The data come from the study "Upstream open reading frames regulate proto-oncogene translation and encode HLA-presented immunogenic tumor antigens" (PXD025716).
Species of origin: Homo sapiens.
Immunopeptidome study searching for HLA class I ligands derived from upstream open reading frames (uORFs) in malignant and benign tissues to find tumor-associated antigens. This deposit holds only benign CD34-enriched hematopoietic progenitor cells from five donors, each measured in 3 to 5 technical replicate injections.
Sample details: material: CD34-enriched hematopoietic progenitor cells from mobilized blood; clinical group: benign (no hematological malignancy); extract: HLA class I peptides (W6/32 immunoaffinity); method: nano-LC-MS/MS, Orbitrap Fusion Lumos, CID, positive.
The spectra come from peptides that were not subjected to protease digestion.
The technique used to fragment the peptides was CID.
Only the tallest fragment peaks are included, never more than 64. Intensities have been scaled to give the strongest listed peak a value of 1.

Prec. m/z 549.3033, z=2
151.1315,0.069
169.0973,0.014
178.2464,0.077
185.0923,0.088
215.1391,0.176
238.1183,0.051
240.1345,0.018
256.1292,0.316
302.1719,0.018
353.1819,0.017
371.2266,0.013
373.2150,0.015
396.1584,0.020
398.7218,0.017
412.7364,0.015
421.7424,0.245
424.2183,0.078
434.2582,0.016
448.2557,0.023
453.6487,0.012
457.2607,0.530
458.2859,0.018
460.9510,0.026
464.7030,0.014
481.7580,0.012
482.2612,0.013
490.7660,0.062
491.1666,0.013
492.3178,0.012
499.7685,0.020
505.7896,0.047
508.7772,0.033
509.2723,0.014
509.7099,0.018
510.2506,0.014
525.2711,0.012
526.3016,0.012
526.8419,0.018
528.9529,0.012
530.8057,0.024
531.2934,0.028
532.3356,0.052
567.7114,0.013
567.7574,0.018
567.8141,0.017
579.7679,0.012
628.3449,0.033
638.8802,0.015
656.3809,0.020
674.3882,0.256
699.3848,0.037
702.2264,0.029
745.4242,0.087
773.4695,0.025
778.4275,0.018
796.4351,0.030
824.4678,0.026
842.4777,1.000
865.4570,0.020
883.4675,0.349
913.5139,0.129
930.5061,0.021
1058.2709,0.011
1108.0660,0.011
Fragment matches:
| m/z | ion |
|---|---|
| 169.10 | internal-PA |
| 185.09 | b2+ |
| 215.14 | y2+ |
| 238.12 | b3-H2O+ |
| 240.13 | internal-APA |
| 256.13 | b3+ |
| 302.17 | y3+ |
| 353.18 | b4+ |
| 373.22 | y7++ |
| 398.72 | b8++ |
| 412.74 | y8-H2O++ |
| 421.74 | y8++ |
| 424.22 | b5+ |
| 448.26 | y9-H2O++ |
| 457.26 | y9++ |
| 481.76 | b10-H2O++ |
| 482.26 | b10-H2O++ isotope |
| 490.77 | b10++ |
| 505.79 | y10++ |
| 628.34 | internal-PAPKFS |
| 656.38 | y6-H2O+ |
| 674.39 | y6+ |
| 745.42 | y7+ |
| 778.43 | b8-H2O+ |
| 796.44 | b8+ |
| 824.47 | y8-H2O+ |
| 842.48 | y8+ |
| 865.46 | b9-H2O+ |
| 883.47 | b9+ |
| 913.51 | y9+ |
Sequence: SPAPAPKFSPV (almost certain)
Modified residues: none; Elemental formula: C52H80N12O14; Error: +0.3 ppm; Cleavages seen: 8 of 10; Protein match: Zyxin (ZYX, Q15942); Protein's organism: Homo sapiens; Observed mass: 1096.592 Da; Order not fixed by the main ion series: P6-F8